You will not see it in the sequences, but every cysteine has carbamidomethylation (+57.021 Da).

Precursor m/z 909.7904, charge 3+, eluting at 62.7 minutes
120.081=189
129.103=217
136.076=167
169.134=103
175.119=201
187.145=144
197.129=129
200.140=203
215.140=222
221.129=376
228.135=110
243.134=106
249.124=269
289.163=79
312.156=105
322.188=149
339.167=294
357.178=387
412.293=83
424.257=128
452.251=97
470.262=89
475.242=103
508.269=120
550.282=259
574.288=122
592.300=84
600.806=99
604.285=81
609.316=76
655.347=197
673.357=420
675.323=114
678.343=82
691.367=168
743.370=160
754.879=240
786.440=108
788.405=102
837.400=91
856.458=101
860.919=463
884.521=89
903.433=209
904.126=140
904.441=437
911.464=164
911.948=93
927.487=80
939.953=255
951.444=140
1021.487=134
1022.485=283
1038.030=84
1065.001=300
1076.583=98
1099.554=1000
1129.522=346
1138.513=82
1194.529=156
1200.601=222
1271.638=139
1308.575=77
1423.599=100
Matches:
  AKLVTLDNEADNATATPVDLAEWGGR	99%
Theoretical neutral mass: 2726.3511 Da
Precursor error: -0.6 ppm
Bond coverage: 13 of 25
Stretches of unproven order: A1-K2, L3-V4, T5-A13, P17-V18
Fragment ions:
120.081=189 [?]
129.103=217 [?]
136.076=167 [?]
169.134=103 [?]
175.119=201 [y1]
187.145=144 [?]
197.129=129 [?]
200.140=203 [b2]
215.140=222 [?]
221.129=376 [?]
228.135=110 [?]
243.134=106 [?]
249.124=269 [?]
289.163=79 [y3]
312.156=105 [int PVD]
322.188=149 [?]
339.167=294 [?]
357.178=387 [?]
412.293=83 [b4]
424.257=128 [?]
452.251=97 [?]
470.262=89 [?]
475.242=103 [y4]
508.269=120 [?]
550.282=259 [y10²⁺]
574.288=122 [?]
592.300=84 [?]
600.806=99 [y11²⁺]
604.285=81 [y5]
609.316=76 [?]
655.347=197 [?]
673.357=420 [?]
675.323=114 [y6]
678.343=82 [b13²⁺]
691.367=168 [?]
743.370=160 [?]
754.879=240 [?]
786.440=108 [?]
788.405=102 [y7]
837.400=91 [?]
856.458=101 [?]
860.919=463 [?]
884.521=89 [?]
903.433=209 [y8]
904.126=140 [?]
904.441=437 [?]
911.464=164 [?]
911.948=93 [?]
927.487=80 [?]
939.953=255 [?]
951.444=140 [?]
1021.487=134 [?]
1022.485=283 [?]
1038.030=84 [?]
1065.001=300 [?]
1076.583=98 [?]
1099.554=1000 [y10]
1129.522=346 [?]
1138.513=82 [?]
1194.529=156 [?]
1200.601=222 [y11]
1271.638=139 [y12]
1308.575=77 [?]
1423.599=100 [?]
Probably mixed in: TFFDNGDANNNTWFR, 2+, precursor 909.89. Ions: b2 249.124, y2 322.188, y3 508.269, y4 609.316, y6 837.400, y7 951.444, y8 1022.485, y10 1194.529, y11 1308.575, y12 1423.599

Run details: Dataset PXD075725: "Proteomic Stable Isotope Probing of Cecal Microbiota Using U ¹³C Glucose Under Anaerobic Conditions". Experimental condition: organism: mouse cecal microbiota; treatment: 100% U-13C glucose labelling; medium: deoxygenated M9 medium with 0.3 g/L sodium thioglycolate; setting: anaerobic incubation. Peptides were generated by digestion with trypsin. Instrument and fragmentation method: Orbitrap Fusion Lumos, HCD.